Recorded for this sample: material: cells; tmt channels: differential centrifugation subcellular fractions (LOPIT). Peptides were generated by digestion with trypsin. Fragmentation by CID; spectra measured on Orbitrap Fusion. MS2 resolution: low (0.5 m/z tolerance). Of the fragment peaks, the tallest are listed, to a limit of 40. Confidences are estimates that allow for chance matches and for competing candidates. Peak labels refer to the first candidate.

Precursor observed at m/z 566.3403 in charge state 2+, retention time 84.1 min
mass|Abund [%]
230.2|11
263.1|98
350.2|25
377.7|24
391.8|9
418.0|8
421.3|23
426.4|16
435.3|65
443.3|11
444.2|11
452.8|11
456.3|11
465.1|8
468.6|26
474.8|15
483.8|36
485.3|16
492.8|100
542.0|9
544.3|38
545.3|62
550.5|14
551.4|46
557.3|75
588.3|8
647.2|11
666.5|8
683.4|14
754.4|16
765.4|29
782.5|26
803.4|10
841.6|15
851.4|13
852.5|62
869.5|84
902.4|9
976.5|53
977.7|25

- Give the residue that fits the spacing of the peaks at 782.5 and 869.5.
  Peak-to-peak difference 87.0; matches serine (S), residue mass 87.0.

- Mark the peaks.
  263.1 y_2, 350.2 y_3, 391.8 b_5++, 435.3 b_6++, 483.8 b_7++, 485.3 b_2, 557.3 parent-H2O++, 647.2 y_6, 683.4 b_4, 782.5 b_5, 803.4 y_7, 841.6 a_6, 851.4 b_6-H2O, 852.5 b_6-NH3, 869.5 b_6

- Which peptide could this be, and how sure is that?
  [TMT6plex]-VRPTVSPF
Confidence in the match: almost certain, 99%

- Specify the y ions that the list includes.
  y2, y3, y6 and y7.

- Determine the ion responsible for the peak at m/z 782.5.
  For m/z 782.5, the assignment is b_5: the first 5 residues (VRPTV), charge 1+.